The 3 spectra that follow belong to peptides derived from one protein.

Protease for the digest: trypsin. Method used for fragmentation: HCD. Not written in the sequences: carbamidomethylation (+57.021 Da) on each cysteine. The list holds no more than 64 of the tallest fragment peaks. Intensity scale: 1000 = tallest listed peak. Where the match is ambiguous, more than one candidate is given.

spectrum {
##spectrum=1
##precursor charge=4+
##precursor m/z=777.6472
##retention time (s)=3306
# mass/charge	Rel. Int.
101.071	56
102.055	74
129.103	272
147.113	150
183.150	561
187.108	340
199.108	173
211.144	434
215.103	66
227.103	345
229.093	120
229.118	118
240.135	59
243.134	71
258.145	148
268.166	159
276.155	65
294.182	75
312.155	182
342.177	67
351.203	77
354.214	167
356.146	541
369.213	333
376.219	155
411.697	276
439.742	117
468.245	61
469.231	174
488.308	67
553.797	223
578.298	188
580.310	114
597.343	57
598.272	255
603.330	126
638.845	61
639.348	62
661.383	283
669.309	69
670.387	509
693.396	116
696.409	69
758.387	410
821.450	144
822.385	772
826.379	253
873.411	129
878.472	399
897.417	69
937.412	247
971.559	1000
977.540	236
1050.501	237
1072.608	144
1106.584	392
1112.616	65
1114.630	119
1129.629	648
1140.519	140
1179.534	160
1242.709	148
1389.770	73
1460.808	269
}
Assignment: KGPAPELQGVEVALAPEELELDPM[Oxidation]AMTQK 95%; alternatively KGPAPELQGVEVALAPEELELDPMAM[Oxidation]TQK 5%
Peak assignments for the first candidate: y1 147.113, y3 376.219, y5 578.298, y7 822.385, y7(2+) 411.697, y8 937.412, y9 1050.501, y10 1179.534, b4 354.214, b6 580.310, b7 693.396, b8 821.450, b9 878.472, b9(2+) 439.742, b10 977.540, b11 1106.584, b11(2+) 553.797, b12(2+) 603.330, b13(2+) 638.845, b14 1389.770, b15 1460.808, y1-18 129.103, y2-17 258.145, y7-64 758.387, y8-64 873.411, int(PEE) 356.146, int(PELQ) 468.245, int(PEEL) 469.231, int(PEELE) 598.272, imm Q 101.071, imm E 102.055, b13(2+) isotope 639.348

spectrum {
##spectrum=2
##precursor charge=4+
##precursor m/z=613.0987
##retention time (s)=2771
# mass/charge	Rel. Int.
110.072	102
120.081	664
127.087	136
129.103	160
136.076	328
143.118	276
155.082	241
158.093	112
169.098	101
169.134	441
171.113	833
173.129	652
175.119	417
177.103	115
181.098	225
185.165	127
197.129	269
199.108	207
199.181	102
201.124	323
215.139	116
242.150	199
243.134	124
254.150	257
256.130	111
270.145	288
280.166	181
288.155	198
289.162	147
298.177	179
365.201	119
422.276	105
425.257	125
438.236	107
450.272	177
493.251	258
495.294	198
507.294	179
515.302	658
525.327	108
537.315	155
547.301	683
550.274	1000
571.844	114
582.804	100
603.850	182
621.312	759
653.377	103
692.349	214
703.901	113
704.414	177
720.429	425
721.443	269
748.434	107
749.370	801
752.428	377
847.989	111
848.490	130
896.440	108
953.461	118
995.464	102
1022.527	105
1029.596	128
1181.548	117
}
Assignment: VAAPVGPVGPTPTVLPM[Oxidation]GAPVPRPR 99%
Peak assignments: y1 175.119, y4 525.327, y6 721.443, y8(2+) 425.257, y10(2+) 547.301, y10(3+) 365.201, y11(2+) 603.850, y12(2+) 653.377, y13(2+) 703.901, y14(2+) 752.428, b2 171.113, b3 242.150, b6 495.294, b9 748.434, y1-17 158.093, y6-17 704.414, y10-64 1029.596, y10-64(2+) 515.302, y11-64(2+) 571.844, y14-64(2+) 720.429, a2 143.118, int(PVG) 254.150, int(GPT) 256.130, int(PTV-18) 280.166, int(PTV) 298.177, int(PVGPV) 450.272, int(PVGPVG) 507.294

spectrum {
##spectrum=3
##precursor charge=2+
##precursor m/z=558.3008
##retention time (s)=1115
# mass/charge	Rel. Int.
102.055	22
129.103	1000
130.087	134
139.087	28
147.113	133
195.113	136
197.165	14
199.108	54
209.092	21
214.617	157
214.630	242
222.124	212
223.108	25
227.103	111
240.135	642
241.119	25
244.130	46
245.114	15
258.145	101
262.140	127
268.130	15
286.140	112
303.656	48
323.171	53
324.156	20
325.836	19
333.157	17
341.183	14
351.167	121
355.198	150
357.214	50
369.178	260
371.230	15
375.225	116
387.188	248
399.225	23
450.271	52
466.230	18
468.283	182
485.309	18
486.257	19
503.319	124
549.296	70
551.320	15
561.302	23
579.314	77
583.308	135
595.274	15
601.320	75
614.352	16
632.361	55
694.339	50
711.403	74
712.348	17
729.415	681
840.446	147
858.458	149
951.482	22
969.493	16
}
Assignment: EKEPEKLDK 99%
Peak assignments: y1 147.113, y2 262.140, y3 375.225, y4 503.319, y5 632.361, y6 729.415, y7 858.458, b2 258.145, b3 387.188, b8 969.493, y1-18 129.103, y1-17 130.087, y2-18 244.130, y2-17 245.114, y3-18 357.214, y4-18 485.309, y5-18 614.352, y6-18 711.403, y7-18 840.446, b2-18 240.135, b2-17 241.119, b3-18 369.178, b4-18 466.230, b5-18 595.274, b8-18 951.482, a1 102.055, prec-18(2+) 549.296, int(EP-28) 199.108, int(EP-18) 209.092, int(EP) 227.103, int(KEP) 355.198, int(EKL) 371.230, int(PEKL) 468.283, int(EKLD) 486.257, int(PEKLD) 583.308

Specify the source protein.
Splicing factor 3B subunit 2 (SF3B2, Q13435, Homo sapiens).

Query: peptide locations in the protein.
VAAPVGPVGPTPTVLPMGAPVPRPR (223-247), EKEPEKLDK (404-412), KGPAPELQGVEVALAPEELELDPMAMTQK (815-843).

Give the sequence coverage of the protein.
Out of 895 residues, 63; that is 7%.